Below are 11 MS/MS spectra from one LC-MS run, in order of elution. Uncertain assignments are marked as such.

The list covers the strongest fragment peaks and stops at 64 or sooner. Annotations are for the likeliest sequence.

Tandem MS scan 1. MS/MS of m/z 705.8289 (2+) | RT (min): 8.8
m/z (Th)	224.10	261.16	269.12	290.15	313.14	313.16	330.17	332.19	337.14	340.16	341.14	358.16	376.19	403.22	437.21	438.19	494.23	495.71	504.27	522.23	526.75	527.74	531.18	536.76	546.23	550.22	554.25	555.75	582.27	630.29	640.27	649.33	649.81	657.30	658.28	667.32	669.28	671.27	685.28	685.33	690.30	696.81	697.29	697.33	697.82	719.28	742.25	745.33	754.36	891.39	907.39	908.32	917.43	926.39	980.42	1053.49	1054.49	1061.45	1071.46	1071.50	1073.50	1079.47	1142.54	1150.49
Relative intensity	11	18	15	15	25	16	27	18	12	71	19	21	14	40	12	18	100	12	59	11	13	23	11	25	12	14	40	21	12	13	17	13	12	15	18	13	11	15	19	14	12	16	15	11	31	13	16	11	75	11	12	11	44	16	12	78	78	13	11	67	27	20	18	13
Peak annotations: 261.16: y2; 269.12: b3; 332.19: y3; 340.16: b4; 403.22: y4; 437.21: b5; 494.23: b6; 504.27: y5; 527.74: y10-NH3(2+); 640.27: b7-NH3; 649.33: y6-H2O; 657.30: b7; 667.32: y6; 669.28: internal-PGYSYT; 754.36: y7; 907.39: b9; 917.43: y8; 1053.49: y10-H2O; 1054.49: y10-NH3; 1061.45: b11-H2O; 1071.50: y10; 1079.47: b11; 1142.54: y11; 1150.49: b12
Sequence: T(-h2o)GQAPGYSYTAANK - 85%
Chemical formula: C62H91N17O21
Precursor mass error: -10.1 ppm
Neutral mass: 1409.643 Da

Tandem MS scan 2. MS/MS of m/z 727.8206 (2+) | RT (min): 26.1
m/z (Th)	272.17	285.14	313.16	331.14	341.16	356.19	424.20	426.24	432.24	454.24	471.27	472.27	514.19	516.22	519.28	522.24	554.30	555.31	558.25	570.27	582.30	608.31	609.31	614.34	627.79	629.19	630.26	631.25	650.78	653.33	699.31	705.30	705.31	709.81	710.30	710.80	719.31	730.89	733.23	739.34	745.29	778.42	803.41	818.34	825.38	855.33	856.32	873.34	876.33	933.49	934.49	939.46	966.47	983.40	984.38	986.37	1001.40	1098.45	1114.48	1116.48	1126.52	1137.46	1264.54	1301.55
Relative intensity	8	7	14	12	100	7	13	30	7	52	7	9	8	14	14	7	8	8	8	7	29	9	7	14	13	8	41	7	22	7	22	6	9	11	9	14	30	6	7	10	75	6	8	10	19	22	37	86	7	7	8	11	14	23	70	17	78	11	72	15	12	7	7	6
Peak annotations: 313.16: a3; 341.16: b3; 356.19: y3; 426.24: a4; 454.24: b4; 516.22: y4; 554.30: a5; 582.30: b5; 630.26: y5; 650.78: y10(2+); 653.33: internal-PWLQQ; 699.31: y11(2+); 719.31: parent-NH3(2+); 745.29: y6; 825.38: b7; 855.33: y7-H2O; 856.32: y7-NH3; 873.34: y7; 983.40: y8-H2O; 984.38: y8-NH3; 1001.40: y8; 1114.48: y9
Sequence: GPWLQQDNC(cam)SLH - 99%
Chemical formula: C62H91N19O20S
Precursor mass error: -9.8 ppm
Neutral mass: 1453.627 Da

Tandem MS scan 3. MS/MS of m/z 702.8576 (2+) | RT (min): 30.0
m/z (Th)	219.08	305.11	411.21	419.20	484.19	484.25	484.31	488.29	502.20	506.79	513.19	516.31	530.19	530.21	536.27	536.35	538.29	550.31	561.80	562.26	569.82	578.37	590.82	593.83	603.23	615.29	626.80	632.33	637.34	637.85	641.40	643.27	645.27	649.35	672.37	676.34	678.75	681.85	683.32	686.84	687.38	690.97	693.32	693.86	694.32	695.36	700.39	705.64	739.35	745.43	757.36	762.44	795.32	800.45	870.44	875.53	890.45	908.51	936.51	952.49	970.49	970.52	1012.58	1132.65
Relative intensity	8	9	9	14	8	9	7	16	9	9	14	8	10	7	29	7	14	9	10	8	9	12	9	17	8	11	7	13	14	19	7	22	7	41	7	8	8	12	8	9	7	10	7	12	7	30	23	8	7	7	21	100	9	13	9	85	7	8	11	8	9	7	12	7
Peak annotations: 219.08: b2; 502.20: a5; 506.79: y8(2+); 530.21: b5; 536.27: y4; 550.31: y9(2+); 593.83: y10(2+); 615.29: a6; 632.33: y5-NH3; 637.34: y11(2+); 643.27: b6; 649.35: y5; 693.86: parent-H2O(2+); 762.44: y6; 875.53: y7; 952.49: b9-H2O; 970.49: b9; 1012.58: y8
Sequence: MSSSHLLLTPYR - 99%
Chemical formula: C62H101N17O18S
Precursor mass error: -16.0 ppm
Neutral mass: 1403.701 Da

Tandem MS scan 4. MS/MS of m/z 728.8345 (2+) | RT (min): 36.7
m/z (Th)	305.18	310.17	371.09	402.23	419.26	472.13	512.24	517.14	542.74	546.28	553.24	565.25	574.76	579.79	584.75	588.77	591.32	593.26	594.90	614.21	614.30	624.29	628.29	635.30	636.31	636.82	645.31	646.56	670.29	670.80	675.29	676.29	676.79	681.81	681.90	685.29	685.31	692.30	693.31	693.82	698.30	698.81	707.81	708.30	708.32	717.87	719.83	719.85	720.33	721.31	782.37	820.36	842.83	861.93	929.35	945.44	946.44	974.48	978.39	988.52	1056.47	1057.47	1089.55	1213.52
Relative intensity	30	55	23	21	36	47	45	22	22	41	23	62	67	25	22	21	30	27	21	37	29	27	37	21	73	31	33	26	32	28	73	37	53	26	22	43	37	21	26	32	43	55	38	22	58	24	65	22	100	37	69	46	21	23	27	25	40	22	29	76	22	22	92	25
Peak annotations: 310.17: y2; 512.24: b5; 565.25: b10-H2O(2+); 635.30: y5; 675.29: b6; 693.31: y11(2+); 693.82: y11(2+) 13C; 719.83: parent-H2O(2+); 720.33: parent-NH3(2+); 782.37: y6; 945.44: y7; 1056.47: y8; 1057.47: y8 13C
Sequence: ADLTE(-h2o)YFSTHYK - 25% or ADLT(-h2o)EYFSTHYK - 10% or AD(-h2o)LTEYFSTHYK - 5%
The peaks do not settle the modification site.
Neutral mass: 1455.654 Da

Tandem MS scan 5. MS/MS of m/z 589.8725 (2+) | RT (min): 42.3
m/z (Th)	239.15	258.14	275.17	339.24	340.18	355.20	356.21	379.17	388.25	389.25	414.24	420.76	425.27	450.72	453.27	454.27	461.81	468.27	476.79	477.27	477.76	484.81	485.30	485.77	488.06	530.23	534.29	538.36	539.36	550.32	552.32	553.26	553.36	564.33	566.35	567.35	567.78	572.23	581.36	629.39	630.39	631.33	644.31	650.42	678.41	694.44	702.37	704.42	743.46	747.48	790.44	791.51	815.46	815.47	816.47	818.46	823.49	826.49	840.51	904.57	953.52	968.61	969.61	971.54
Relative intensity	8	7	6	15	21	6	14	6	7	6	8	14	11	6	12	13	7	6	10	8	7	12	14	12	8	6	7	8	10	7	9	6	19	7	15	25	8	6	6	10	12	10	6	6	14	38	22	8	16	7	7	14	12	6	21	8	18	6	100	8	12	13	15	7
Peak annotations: 258.14: y2-NH3; 275.17: y2; 339.24: b3; 388.25: y3; 420.76: y7(2+); 453.27: internal-PEII; 484.81: y8(2+); 566.35: internal-PEIIL; 581.36: parent-NH3(2+); 650.42: a6; 678.41: b6; 743.46: y6; 791.51: b7; 823.49: y7-NH3; 840.51: y7; 904.57: b8; 968.61: y8; 969.61: y8 13C
Sequence: PLKPEIILQK - 99%
Chemical formula: C56H99N13O14
Precursor mass error: -11.0 ppm
Neutral mass: 1177.730 Da

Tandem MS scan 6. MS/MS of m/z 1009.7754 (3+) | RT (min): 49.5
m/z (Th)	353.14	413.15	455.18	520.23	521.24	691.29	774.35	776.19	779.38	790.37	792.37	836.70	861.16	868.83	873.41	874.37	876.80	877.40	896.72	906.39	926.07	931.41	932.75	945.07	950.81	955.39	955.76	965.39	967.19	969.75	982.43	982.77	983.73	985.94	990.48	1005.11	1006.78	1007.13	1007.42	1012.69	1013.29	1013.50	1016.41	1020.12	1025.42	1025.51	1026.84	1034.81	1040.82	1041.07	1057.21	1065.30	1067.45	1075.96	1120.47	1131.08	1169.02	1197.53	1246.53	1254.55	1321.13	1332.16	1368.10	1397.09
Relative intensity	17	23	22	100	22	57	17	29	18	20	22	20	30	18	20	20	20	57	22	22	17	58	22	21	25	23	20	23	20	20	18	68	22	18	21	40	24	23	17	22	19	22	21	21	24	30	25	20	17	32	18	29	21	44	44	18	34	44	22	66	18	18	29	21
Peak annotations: 413.15: b7-H2O(2+); 520.23: y5; 691.29: y7; 790.37: y8; 877.40: y9; 985.94: y18(2+); 990.48: y10; 1067.45: b18-NH3(2+); 1075.96: b18(2+); 1169.02: b20(2+); 1197.53: b21(2+); 1254.55: b22(2+)
Sequence: LHC(cam)NSAC(cam)LTNTIHC(cam)PEELSVGNPEGAF - 90%
Chemical formula: C126H195N37O44S3
Precursor mass error: -9.1 ppm
Neutral mass: 3026.304 Da

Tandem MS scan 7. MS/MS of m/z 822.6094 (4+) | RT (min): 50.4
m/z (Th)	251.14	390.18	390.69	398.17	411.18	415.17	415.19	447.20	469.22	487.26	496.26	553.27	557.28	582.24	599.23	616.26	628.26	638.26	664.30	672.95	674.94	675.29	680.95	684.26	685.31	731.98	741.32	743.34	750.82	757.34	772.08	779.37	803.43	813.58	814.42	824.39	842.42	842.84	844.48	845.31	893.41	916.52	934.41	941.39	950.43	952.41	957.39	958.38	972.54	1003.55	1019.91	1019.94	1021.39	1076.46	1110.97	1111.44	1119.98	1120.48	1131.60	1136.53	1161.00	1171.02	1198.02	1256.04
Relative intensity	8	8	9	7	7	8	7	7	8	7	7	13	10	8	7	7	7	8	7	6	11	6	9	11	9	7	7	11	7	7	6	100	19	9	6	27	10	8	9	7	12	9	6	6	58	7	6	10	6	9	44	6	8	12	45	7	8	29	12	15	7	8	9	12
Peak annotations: 390.18: y7(2+); 411.18: b3; 447.20: y8(2+); 469.22: internal-PEEL; 496.26: y4; 553.27: y5; 628.26: b11-H2O(2+); 664.30: y6-H2O; 684.26: b6; 779.37: y7; 893.41: y8; 950.43: y9; 957.39: b8; 1019.91: b17(2+); 1076.46: b18(2+); 1110.97: b19-H2O(2+); 1119.98: b19(2+); 1136.53: y11; 1161.00: b20-NH3(2+); 1198.02: b21(2+)
Sequence: LHC(cam)N(deam)SAC(cam)LTNTIHC(cam)PEELSVGNPEGAFMK - 80%
Neutral mass: 3286.408 Da

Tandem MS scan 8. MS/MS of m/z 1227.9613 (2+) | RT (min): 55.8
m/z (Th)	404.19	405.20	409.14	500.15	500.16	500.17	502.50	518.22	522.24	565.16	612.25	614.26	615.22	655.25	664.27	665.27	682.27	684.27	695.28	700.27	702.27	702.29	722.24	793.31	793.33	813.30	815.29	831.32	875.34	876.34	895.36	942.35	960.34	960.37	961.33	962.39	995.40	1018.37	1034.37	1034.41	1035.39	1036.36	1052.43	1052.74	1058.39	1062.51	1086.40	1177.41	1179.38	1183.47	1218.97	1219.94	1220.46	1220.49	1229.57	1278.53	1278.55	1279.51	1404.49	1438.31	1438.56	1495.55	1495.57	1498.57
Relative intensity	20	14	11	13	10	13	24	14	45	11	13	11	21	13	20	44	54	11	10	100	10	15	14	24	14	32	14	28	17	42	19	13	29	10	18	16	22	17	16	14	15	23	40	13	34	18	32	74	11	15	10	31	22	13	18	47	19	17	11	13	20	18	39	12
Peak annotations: 500.16: b4; 664.27: y5; 682.27: b6-H2O; 700.27: b6; 793.33: y6; 813.30: b7-H2O; 831.32: b7; 942.35: b8-H2O; 960.37: b8; 1052.43: y9; 1177.41: b10; 1218.97: parent-H2O(2+); 1278.53: y11; 1438.56: y12; 1495.57: y13
Sequence: C(pyrocam)PVC(cam)LSMEGC(cam)PEGTTEEMC(cam)PK - 70%
Neutral mass: 2453.908 Da

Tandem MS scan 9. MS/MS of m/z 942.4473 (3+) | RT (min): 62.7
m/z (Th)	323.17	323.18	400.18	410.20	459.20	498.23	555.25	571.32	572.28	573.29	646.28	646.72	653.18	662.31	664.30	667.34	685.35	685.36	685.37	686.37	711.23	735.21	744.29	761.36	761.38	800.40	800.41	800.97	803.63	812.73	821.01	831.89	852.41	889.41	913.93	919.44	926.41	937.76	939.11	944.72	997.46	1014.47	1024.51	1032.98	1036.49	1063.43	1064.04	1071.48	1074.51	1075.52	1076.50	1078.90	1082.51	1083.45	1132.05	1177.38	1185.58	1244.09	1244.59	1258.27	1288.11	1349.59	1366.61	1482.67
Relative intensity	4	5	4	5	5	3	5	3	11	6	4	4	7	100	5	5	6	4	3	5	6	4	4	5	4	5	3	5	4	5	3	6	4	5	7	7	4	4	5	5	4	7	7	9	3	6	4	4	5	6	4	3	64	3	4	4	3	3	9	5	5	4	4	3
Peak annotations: 323.17: internal-PPQ; 400.18: internal-PQSS; 410.20: internal-PPQS; 459.20: b4; 555.25: b5-NH3; 572.28: b5; 662.31: y6; 685.37: b6; 761.38: y7; 919.44: b16(2+); 1024.51: b9; 1032.98: b18(2+); 1082.51: b19(2+); 1482.67: y13-H2O
Sequence: NC(cam)AILINPQGPFSQC(cam)HQVVPPQSSF - 90%
Chemical formula: C124H189N35O37S2
Precursor mass error: -7.9 ppm
Neutral mass: 2824.320 Da

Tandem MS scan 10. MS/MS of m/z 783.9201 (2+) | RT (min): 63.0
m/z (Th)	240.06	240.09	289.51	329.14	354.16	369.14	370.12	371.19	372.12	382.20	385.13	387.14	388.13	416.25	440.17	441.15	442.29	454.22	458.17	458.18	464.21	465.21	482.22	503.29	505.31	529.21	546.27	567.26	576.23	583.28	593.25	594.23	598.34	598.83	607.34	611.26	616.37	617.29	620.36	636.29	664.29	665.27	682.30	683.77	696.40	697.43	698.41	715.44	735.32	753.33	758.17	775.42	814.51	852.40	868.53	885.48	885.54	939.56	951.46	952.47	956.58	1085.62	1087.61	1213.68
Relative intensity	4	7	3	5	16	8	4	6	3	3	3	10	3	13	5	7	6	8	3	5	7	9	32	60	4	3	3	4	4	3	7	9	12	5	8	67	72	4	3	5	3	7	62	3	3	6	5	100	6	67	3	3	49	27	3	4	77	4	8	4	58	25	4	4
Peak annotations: 329.14: internal-QEA; 354.16: b3; 371.19: internal-IEQ; 416.25: y3; 454.22: a4; 458.18: internal-EQEA; 464.21: b4-H2O; 482.22: b4; 503.29: y4; 593.25: b5-H2O; 594.23: b5-NH3; 598.34: y11-H2O(2+); 598.83: y11-NH3(2+); 607.34: y11(2+); 611.26: b5; 616.37: y5; 664.29: b6-H2O; 665.27: b6-NH3; 682.30: b6; 697.43: y6-H2O; 698.41: y6-NH3; 715.44: y6; 735.32: b7-H2O; 753.33: b7; 814.51: y7; 852.40: b8; 885.54: y8; 939.56: y9-NH3; 951.46: b9; 956.58: y9; 1085.62: y10; 1213.68: y11
Sequence: (pyro)-EIEQEAAVVLSQLR - 75%
Neutral mass: 1565.826 Da

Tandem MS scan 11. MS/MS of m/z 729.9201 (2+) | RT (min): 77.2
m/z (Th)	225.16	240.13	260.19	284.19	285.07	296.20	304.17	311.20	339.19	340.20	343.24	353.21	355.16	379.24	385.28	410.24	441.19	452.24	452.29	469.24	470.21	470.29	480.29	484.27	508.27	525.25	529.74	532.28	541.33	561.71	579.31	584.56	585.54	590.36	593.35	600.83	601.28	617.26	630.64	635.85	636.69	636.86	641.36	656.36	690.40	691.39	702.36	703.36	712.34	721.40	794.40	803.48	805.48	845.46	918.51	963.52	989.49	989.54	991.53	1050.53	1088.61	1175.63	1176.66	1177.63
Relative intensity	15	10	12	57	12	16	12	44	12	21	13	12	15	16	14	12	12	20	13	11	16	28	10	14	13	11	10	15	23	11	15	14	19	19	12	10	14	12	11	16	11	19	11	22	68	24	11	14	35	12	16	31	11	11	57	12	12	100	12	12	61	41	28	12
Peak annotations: 284.19: b3; 452.29: b5-H2O; 470.29: b5; 541.33: b6; 579.31: y11-H2O(2+); 656.36: b7; 690.40: y6; 721.40: parent-NH3(2+); 803.48: y7; 918.51: y8; 989.54: y9; 1088.61: y10; 1175.63: y11
Sequence: IGLSVADLTESILK - 90%
Chemical formula: C65H115N15O22
Precursor mass error: -5.8 ppm
Neutral mass: 1457.826 Da

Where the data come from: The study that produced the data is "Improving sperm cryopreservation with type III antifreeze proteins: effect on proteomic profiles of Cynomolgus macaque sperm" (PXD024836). The sample: organism: Macaca fascicularis; material: sperm. Digestion enzyme: trypsin. Acquisition instrument: timsTOF Pro.